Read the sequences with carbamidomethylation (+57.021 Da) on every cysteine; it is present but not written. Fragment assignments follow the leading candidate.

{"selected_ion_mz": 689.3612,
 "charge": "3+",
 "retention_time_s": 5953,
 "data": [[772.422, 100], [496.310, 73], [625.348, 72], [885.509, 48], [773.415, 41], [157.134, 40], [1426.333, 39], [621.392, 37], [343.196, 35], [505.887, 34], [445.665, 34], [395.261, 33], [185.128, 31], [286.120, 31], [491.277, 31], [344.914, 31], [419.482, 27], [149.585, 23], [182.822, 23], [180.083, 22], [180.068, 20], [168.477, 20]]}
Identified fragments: y6+ 772.42; y4+ 496.31; y5+ 625.35; y7+ 885.51; a2+ 157.13; y3+ 395.26; b2+ 185.13; y8-NH3++ 491.28
Plausible peptides:
- ALMTAVCYSAIIFETPLR(+10.01) [90%]
PTMs: a heavy SILAC label on R18
Chemical formula: C87[13C]6H150N18[15N]4O26S2
Mass error: +0.1 ppm
Intensity explained: 51%
Cleavages seen: 6 of 17
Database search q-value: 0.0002
Source protein: Eukaryotic translation initiation factor 4 gamma 1 (EIF4G1, Q04637)
Position in protein: 1481-1498
Organism: Homo sapiens
Precursor neutral mass: 2065.062 Da
Order not fixed by the main ion series: A1-L2, M3-I11, P16-R18

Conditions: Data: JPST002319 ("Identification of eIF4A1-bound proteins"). The sample was taken from Homo sapiens. Conditions of this sample: strain: HEK293; material: cells; extract: streptavidin pulldown; silac mix: light naive cells vs heavy SBP-tagged eIF4A1-expressing cells. The proteins underwent trypsin digestion. Acquisition was done on Q Exactive.